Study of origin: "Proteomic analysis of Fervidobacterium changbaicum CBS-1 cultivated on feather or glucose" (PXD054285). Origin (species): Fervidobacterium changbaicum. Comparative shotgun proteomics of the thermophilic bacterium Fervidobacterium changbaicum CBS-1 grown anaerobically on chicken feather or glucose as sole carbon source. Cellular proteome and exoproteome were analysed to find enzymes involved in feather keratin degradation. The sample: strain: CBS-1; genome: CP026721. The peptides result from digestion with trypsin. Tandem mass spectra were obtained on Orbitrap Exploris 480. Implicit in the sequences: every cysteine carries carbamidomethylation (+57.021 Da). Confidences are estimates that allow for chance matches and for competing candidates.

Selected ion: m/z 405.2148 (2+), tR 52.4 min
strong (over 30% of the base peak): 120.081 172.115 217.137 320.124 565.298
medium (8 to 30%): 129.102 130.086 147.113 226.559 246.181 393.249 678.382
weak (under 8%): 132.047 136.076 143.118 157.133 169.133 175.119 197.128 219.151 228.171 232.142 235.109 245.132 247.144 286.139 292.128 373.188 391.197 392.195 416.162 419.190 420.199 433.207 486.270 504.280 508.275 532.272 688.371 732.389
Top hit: MIGDFVK
Conf.: high
Other possibilities: n/a
Chemical formula: C37H60N8O10S; Calculated mass: 808.4153 Da; Error: -0.3 ppm; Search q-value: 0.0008; Protein: Neelaredoxin (CBS1_00150, A0ABX5QUM1); Position in protein: 1-7; Order not fixed by the main ion series: none
Labelled peaks: 120.081: F immonium; 129.102: y(1)-H2O; 130.086: y(1)-NH3; 147.113: y(1); 217.137: a(2); 219.151: int(FV-CO); 228.171: y(2)-H2O; 245.132: b(2); 246.181: y(2); 247.144: int(FV); 286.139: int(IGD); 320.124: int(GDF); 393.249: y(3); 419.190: int(GDFV); 433.207: int(IGDF); 508.275: y(4); 565.298: y(5); 678.382: y(6)